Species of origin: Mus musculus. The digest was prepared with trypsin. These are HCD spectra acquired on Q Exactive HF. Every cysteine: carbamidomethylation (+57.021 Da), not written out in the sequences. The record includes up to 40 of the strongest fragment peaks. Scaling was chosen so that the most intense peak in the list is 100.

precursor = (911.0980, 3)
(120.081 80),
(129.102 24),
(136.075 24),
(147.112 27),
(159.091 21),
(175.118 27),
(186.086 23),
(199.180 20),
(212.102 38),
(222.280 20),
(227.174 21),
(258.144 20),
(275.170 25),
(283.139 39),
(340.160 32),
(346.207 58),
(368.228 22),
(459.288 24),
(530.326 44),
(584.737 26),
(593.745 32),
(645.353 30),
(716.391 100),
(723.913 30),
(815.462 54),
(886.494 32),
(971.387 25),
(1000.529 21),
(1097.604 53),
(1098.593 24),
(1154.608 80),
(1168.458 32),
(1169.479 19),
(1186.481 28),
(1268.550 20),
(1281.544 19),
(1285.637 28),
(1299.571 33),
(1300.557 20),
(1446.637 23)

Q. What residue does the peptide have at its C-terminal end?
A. K (lysine).

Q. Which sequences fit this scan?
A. ANSSSSHNWNTLFMGPNAVADAIAQK
Chance of being right: 0.99
Not ruled out: n/a

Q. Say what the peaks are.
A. y7 at 716.39 | Imm-F at 120.08 | y12 at 1154.61 | y3 at 346.21 | y8 at 815.46 | y5 at 530.33 | int(PNA) at 283.14 | int(PN) at 212.10 | b12 at 1299.57 | b11-H2O at 1168.46 | int(GPNA) at 340.16 | b11^2 at 593.75 | y9 at 886.49 | y6 at 645.35 | y13 at 1285.64 | b11 at 1186.48 | y1 at 147.11 | b11-H2O^2 at 584.74 | b9 at 971.39 | y2 at 275.17 | y4 at 459.29 | y1-H2O at 129.10 | b2 at 186.09 | b13 at 1446.64 | y10 at 1000.53 | Imm-W at 159.09 | y2-NH3 at 258.14 | b12-H2O at 1281.54

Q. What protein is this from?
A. Probable RNA-binding protein 19 (Rbm19, Q8R3C6), residues 503 to 528.

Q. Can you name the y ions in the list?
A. y1, y2, y3, y4, y5, y6, y7, y8, y9, y10, y12 and y13.